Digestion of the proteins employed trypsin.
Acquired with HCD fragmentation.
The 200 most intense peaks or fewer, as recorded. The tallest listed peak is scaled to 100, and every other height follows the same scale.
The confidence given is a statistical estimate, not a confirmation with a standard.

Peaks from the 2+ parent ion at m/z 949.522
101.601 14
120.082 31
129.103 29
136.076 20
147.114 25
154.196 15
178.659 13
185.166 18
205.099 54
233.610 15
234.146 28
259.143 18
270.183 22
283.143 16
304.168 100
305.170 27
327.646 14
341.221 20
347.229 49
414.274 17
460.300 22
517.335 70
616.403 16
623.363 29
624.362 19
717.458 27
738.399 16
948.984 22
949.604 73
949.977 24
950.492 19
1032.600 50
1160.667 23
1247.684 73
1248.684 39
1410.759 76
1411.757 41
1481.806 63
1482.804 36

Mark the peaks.
y(1) +K 147.11
y(2) +S 234.15
y(3) +L 347.23
y(5) +GI 517.34
y(6) +V 616.40
y(7) +T 717.46
y(10) +SLD 1032.60
y(11) +Q 1160.67
y(12) +S 1247.68
y(13) +Y 1410.76
y(14) +A 1481.81
b(2) +FG 205.10
b(3) +V 304.17
b(7) 738.40
y(1)-18 129.10
int(GVI) 270.18
int(GVIA) 341.22
F immonium 120.08
Y immonium 136.08
b(3) iso1 305.17
y(12) iso1 1248.68
y(13) iso1 1411.76
y(14) iso1 1482.80

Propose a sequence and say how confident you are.
FGVIAYSQSLDTVGILSK 99%

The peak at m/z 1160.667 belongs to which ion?
m/z 1160.667 represents y(11), namely the last 11 residues (QSLDTVGILSK), charge 1+.

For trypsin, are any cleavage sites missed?
No, none.